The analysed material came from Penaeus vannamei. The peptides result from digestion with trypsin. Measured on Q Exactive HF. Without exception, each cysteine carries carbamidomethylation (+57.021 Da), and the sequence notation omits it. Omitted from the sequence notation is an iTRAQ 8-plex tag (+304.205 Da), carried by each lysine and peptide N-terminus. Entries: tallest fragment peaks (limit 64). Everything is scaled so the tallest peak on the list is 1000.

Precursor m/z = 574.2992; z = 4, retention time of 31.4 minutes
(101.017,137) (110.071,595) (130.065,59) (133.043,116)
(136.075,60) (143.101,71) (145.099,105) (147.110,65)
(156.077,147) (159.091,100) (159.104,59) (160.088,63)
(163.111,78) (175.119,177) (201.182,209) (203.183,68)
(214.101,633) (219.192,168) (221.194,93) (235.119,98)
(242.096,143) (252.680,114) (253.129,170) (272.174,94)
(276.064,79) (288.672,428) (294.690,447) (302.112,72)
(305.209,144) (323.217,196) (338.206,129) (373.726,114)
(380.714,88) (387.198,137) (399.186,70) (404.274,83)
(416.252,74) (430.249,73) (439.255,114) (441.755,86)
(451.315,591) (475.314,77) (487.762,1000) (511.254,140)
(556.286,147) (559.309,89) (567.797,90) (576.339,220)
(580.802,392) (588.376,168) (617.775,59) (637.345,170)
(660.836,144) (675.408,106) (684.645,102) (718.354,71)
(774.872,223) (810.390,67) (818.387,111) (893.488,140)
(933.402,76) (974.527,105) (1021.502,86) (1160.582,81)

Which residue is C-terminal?
It is lysine (K).

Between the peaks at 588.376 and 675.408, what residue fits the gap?
The interval measures 87.032 and matches serine (S), residue mass 87.032.

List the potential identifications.
1. RDPSVN[Deamidated]WICDASHK: high, 99%

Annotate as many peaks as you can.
{"110.071": "immonium H", "133.043": "immonium C(cam)", "159.091": "immonium W", "276.064": "int. CD", "288.672": "b2^2", "294.690": "y2^2", "302.112": "int. N[Deamidated]W", "338.206": "y3^2", "373.726": "y4^2", "380.714": "b4^2", "399.186": "int. DPSV", "430.249": "b5^2", "451.315": "y1", "487.762": "b6^2", "511.254": "y6^2", "559.309": "b2-NH3", "567.797": "y7^2", "576.339": "b2", "580.802": "b7^2", "588.376": "y2", "637.345": "b8^2", "660.836": "y8^2", "675.408": "y3", "718.354": "y9^2", "774.872": "b10^2", "810.390": "b11^2", "974.527": "b6", "1021.502": "y6"}

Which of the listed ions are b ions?
b2, b4, b5, b6, b7, b8, b10 and b11.

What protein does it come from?
Ribosomal protein L15 (C7M84_003377, A0A423TN92), residues 144 to 157.